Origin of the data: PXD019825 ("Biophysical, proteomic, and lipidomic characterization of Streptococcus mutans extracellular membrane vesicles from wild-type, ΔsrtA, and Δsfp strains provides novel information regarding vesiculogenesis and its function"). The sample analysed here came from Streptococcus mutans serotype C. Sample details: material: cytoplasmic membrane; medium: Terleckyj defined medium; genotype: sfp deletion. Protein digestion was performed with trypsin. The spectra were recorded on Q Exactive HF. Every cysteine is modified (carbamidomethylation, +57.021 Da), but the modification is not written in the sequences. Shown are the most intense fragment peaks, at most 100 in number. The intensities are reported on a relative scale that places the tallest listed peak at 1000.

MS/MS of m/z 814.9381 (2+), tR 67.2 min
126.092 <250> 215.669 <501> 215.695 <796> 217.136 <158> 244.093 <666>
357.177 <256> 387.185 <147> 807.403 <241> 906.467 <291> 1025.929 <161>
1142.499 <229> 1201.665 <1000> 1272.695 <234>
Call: QDIAPVVVSACQTLK
Posterior probability: 0.90
Monoisotopic mass: 1627.8603 Da; Mass error: +0.8 ppm; Explained intensity: 55%; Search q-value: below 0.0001; From protein: DUF1836 domain-containing protein (IGS65_003490, A0AAX1K5D8); Position in protein: 115-129; Taxon: Streptococcus mutans; Residues the ladder does not order: Q1-D2, P5-V7, S9-K15
Labelled peaks: {"b2": 244.093, "b3": 357.177, "y7": 807.403, "y8": 906.467, "y11": 1201.665, "y12": 1272.695}